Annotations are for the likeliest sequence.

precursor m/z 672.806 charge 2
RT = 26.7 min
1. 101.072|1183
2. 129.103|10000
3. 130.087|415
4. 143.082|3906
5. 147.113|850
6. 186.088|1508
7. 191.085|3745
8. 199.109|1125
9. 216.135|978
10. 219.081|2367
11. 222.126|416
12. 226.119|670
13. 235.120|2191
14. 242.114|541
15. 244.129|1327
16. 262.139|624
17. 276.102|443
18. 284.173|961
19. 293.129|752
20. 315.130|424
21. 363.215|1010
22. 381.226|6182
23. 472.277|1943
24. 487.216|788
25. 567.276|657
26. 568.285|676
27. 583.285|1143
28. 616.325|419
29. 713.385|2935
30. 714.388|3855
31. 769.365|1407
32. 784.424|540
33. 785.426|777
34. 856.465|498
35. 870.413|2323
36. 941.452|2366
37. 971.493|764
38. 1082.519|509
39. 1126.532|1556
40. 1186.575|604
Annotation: y1 = 147.113 | y2 = 284.173 | y3 = 381.226 | y5 = 583.285 | y6 = 769.365 | y7 = 870.413 | y8 = 941.452 | y10 = 1126.532 | b2 = 219.081 | b3 = 276.102 | y1-H2O = 129.103 | y1-NH3 = 130.087 | y3-H2O = 363.215 | a2 = 191.085 | immonium Q = 101.072
Ranked matches: {"SMGQATWSDPHK": "high, 99%"}
Molecular formula: C57H85N17O19S | Calculated monoisotopic mass: 1343.5928 Da | Protein: L-xylulose reductase (DCXR, Q7Z4W1) | Location: 185-196 | Taxon: Homo sapiens | Residues whose order the peaks leave open: S1-M2, S8-D9

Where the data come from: The sample analysed here came from Homo sapiens. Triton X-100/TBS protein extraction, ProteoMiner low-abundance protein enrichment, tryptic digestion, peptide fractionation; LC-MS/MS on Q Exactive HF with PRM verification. Fragmentation was done with HCD.